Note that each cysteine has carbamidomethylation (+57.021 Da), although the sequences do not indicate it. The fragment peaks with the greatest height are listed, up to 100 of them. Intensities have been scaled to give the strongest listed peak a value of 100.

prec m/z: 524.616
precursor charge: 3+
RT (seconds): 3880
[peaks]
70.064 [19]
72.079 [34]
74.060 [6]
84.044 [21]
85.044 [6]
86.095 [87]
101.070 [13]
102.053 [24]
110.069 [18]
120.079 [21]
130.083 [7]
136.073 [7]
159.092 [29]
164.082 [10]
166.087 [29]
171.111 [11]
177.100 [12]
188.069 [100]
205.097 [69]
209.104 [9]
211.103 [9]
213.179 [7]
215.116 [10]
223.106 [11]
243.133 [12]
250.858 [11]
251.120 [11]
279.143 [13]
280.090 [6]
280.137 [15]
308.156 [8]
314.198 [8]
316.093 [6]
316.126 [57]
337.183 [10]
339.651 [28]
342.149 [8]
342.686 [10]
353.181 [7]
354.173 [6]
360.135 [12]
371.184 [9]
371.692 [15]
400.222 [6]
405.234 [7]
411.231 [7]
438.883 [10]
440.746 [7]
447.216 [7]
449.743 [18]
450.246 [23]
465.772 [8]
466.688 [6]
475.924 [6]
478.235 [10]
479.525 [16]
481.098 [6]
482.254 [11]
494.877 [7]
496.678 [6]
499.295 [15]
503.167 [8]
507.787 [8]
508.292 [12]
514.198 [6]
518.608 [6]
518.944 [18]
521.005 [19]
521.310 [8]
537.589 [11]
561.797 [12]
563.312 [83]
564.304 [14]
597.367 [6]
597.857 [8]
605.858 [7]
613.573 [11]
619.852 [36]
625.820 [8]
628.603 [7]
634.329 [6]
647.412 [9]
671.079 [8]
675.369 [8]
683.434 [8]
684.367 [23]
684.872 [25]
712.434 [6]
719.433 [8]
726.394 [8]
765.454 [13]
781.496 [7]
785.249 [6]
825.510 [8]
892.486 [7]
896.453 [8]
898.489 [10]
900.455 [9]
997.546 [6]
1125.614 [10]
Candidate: AHAVHPITAVQLEW (confidence 99%)
Calculated monoisotopic mass: 1570.8256 Da | Bonds covered: 8 of 13 | Specificity: one end was not made by the enzyme | Order not fixed by the main ion series: A1-H2, V4-I7, T8-A9
Annotation: 70.064 is immonium P | 72.079 is immonium V | 74.060 is immonium T | 84.044 is immonium E-H2O | 86.095 is immonium L/I | 101.070 is immonium Q | 102.053 is immonium E | 110.069 is immonium H | 159.092 is immonium W | 205.097 is y1 | 209.104 is b2 | 280.137 is b3 | 316.126 is y2-H2O | 440.746 is b9-H2O²⁺ | 447.216 is y3 | 449.743 is b9²⁺ | 518.608 is precursor-H2O³⁺ | 518.944 is precursor-NH3³⁺ | 563.312 is b11²⁺ | 619.852 is b12²⁺ | 675.369 is b13-H2O²⁺ | 684.367 is b13²⁺ | 684.872 is b13²⁺ M+1 | 726.394 is b7 | 898.489 is b9 | 997.546 is b10 | 1125.614 is b11

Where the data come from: Sample species: Morus alba. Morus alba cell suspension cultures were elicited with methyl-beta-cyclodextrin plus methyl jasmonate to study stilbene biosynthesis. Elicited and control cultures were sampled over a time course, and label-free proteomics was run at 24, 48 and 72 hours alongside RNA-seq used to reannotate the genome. Recorded for this sample: material: suspension culture cells; extract: total protein, phenol extraction, tryptic digest. The protease here was trypsin. Spectra were acquired by CID fragmentation; the instrument was 6550 iFunnel Q-TOF LC/MS.